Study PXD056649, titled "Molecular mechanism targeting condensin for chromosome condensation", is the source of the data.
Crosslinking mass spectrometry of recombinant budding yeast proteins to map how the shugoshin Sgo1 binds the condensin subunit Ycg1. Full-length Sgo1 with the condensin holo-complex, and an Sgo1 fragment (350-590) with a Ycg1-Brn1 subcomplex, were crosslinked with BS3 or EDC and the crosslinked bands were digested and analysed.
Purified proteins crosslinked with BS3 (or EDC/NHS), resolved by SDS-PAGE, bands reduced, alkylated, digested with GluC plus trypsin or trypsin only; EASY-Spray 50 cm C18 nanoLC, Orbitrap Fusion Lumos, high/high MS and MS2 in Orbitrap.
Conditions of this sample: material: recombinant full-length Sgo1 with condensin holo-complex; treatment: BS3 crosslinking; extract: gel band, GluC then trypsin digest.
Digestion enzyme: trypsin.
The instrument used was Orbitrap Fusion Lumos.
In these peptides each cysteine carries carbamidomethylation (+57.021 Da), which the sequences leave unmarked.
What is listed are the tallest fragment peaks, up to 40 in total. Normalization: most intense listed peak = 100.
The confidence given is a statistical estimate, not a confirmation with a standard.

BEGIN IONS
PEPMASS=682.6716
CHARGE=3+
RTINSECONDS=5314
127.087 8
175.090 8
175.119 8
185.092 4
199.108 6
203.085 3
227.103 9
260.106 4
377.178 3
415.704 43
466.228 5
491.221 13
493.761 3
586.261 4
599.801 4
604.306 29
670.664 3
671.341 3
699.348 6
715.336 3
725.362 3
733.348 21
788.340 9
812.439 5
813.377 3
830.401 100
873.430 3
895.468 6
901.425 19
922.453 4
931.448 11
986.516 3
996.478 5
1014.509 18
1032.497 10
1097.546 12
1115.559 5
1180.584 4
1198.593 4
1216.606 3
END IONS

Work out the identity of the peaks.
830.401 -> y7; 415.704 -> y7 2+; 604.306 -> y5; 733.348 -> y6; 901.425 -> b8; 1014.509 -> b9; 491.221 -> y4; 1097.546 -> b10-H2O; 931.448 -> y8; 1032.497 -> y9; 788.340 -> b7; 227.103 -> int. PE; 175.090 -> a2; 175.119 -> y1; 199.108 -> int. TP; 466.228 -> y8 2+; 1115.559 -> b10; 1198.593 -> b11-H2O; 599.801 -> b11-H2O 2+; 260.106 -> b3; 1216.606 -> b11; 203.085 -> b2; 873.430 -> a8; 377.178 -> y3; 813.377 -> y7-NH3; 986.516 -> a9; 715.336 -> y6-H2O

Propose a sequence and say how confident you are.
- AMGLYHDLLTTPELNSDR - firm, 99%